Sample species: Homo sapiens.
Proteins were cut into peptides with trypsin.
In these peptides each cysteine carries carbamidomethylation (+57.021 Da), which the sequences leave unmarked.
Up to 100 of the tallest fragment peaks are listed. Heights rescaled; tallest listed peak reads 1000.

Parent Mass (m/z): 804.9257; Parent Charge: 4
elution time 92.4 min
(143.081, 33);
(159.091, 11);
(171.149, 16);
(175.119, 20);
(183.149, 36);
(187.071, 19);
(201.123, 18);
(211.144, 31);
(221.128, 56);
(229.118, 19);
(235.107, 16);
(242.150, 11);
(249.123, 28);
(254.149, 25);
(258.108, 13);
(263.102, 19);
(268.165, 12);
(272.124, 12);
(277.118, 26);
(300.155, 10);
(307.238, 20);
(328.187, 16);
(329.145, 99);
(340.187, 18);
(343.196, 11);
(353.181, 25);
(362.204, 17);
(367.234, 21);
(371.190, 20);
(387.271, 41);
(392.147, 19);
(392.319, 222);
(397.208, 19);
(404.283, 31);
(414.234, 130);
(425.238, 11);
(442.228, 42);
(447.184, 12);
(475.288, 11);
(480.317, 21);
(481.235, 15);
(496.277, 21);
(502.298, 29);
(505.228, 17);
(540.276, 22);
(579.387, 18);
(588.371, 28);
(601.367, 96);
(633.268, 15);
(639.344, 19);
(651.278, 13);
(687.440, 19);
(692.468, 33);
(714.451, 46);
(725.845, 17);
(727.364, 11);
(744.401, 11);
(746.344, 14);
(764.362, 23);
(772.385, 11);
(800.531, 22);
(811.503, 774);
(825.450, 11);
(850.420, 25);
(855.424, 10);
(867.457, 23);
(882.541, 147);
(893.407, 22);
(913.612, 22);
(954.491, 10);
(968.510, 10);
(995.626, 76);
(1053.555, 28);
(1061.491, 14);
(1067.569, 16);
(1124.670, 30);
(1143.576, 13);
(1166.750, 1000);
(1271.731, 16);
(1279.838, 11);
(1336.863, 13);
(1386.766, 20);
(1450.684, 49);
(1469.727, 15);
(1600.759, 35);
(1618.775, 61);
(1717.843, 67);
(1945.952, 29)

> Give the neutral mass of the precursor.
3215.674 Da, the result of (m/z minus 1.00728) times 4.

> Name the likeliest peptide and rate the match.
TFSEWLESVKENPAVIDFELAPIVDLVR - near certain, 99%

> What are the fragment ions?
175.119 -> y1, 387.271 -> y3, 502.298 -> y4, 601.367 -> y5, 714.451 -> y6, 811.503 -> y7, 882.541 -> y8, 995.626 -> y9, 1124.670 -> y10, 1271.731 -> y11, 1386.766 -> y12, 249.123 -> b2, 651.278 -> b5, 764.362 -> b6, 893.407 -> b7, 1450.684 -> b12, 725.845 -> b12++, 1618.775 -> b14, 1717.843 -> b15, 1945.952 -> b17, 447.184 -> b4-H2O, 633.268 -> b5-H2O, 746.344 -> b6-H2O, 1061.491 -> b9-H2O, 1600.759 -> b14-H2O, 850.420 -> b15-H2O++, 221.128 -> a2, 183.149 -> int. PI-CO, 201.123 -> int. ID-CO, 211.144 -> int. PI, 229.118 -> int. ID, 235.107 -> int. FS, 263.102 -> int. DF, 268.165 -> int. PAV, 277.118 -> int. FE, 328.187 -> int. VID, 392.147 -> int. DFE, 425.238 -> int. PIVD, 496.277 -> int. PAVID, 505.228 -> int. IDFE, 159.091 -> Imm-W

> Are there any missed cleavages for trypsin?
Count: 1. Location: after K10.

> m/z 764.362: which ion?
m/z 764.362 = b6; the first 6 residues (TFSEWL), charge 1+.

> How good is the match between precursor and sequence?
Error -0.5 ppm vs. calculated m/z 804.9261.